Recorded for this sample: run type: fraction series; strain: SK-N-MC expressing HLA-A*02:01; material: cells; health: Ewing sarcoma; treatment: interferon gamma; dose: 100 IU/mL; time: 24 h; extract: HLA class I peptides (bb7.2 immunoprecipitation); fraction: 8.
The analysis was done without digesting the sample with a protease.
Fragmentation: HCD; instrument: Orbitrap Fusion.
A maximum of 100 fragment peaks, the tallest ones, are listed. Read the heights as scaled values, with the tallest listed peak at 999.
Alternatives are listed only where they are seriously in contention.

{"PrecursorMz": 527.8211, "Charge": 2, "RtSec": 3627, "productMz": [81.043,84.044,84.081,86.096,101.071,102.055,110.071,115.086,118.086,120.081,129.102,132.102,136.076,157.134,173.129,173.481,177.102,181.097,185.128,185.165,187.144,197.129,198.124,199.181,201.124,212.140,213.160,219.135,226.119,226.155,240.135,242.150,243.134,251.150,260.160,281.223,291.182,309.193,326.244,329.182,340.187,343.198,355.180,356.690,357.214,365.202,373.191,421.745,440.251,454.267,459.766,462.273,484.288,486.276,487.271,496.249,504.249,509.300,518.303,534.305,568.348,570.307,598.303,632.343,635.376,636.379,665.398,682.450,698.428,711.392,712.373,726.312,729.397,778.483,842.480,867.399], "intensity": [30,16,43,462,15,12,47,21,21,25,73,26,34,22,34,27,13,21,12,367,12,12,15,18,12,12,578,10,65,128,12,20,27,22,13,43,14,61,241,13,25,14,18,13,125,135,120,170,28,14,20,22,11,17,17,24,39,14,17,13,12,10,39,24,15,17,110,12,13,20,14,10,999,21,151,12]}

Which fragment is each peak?
y(1) +L 132.102
y(2) +Q 260.160
y(3) +P 357.214
y(4) +M(ox) 504.249
y(5) +K 632.343
y(6) +P 729.397
y(6)++ 365.202
y(7) +I 842.480
y(7)++ 421.745
b(2) +VL 213.160
b(3) +I 326.244
b(6) +PKM(ox) 698.428
b(8)++ +PQ 462.273
y(2)-H2O 242.150
y(2)-NH3 243.134
y(3)-NH3 340.187
y(4)-CH4SO 440.251
y(5)-CH4SO 568.348
y(6)-CH4SO 665.398
y(6)-NH3 712.373
y(6)-NH3++ 356.690
y(7)-CH4SO 778.483
a(2) 185.165
PQ-CO internal 198.124
PQ internal 226.119
PK internal 226.155
PKM(ox) internal 373.191
IPKM(ox) internal 486.276
PKM(ox)PQ internal 598.303
immonium Q-NH3 84.044
immonium K-NH3 84.081
immonium L/I 86.096
immonium Q 101.071

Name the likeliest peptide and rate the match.
VLIPKM(ox)PQL - 99%

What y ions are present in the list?
y1, y2, y3, y4, y5, y6 and y7.